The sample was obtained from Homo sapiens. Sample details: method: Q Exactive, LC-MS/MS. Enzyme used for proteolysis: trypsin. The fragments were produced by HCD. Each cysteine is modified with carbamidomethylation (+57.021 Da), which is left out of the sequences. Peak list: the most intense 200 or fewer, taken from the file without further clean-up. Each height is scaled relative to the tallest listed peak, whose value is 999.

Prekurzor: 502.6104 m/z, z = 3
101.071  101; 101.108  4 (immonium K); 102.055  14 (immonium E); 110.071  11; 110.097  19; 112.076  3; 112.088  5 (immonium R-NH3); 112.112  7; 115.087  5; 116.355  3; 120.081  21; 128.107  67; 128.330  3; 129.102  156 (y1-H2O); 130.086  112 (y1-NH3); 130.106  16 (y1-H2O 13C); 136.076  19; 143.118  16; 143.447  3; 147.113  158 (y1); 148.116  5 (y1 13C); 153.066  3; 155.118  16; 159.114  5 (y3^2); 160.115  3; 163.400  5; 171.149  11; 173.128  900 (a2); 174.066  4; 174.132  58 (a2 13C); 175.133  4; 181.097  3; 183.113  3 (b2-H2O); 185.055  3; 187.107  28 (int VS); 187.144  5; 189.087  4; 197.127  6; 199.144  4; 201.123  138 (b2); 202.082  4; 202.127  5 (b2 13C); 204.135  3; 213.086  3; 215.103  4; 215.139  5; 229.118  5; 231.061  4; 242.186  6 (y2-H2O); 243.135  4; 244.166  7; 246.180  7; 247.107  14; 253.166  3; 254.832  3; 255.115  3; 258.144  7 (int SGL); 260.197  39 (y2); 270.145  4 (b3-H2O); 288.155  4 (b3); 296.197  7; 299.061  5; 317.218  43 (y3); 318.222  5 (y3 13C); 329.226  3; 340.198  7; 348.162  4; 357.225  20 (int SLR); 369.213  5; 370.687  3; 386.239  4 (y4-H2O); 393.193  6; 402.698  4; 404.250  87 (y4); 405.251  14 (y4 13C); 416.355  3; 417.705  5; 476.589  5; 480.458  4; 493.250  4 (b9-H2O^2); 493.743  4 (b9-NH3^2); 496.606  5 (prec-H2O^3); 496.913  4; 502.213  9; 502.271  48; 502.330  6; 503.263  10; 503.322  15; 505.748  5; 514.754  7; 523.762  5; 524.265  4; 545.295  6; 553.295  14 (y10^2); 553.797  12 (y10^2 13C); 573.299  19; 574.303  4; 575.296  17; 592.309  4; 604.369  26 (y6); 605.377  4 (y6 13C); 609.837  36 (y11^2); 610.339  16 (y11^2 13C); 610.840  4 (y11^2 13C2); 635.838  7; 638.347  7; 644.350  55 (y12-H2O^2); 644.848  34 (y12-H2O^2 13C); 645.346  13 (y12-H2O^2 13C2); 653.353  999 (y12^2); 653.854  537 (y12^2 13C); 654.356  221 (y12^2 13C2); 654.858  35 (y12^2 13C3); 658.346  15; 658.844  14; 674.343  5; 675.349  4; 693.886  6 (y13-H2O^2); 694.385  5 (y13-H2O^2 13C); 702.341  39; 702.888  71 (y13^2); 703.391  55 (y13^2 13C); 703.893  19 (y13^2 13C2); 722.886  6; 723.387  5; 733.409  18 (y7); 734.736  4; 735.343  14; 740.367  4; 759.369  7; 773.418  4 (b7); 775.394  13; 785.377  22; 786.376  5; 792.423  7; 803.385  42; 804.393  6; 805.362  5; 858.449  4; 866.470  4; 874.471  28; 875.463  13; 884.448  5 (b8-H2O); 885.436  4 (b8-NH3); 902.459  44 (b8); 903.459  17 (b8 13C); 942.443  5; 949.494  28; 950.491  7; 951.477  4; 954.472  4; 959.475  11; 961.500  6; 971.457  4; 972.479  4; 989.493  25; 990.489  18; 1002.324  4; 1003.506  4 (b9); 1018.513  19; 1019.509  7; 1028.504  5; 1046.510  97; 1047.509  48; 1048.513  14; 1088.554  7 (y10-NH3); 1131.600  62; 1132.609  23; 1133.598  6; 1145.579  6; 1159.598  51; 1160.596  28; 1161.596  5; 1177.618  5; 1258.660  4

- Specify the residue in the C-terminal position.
  K, that is, lysine.

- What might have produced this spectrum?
  TVSLRSEETVSGLK (99%)

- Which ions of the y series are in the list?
  y1, y2, y3, y4, y6, y7, y10, y11, y12 and y13.

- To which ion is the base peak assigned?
  The annotation at m/z 653.353 is y12^2, which stands for the last 12 residues (SLRSEETVSGLK), charge 2+.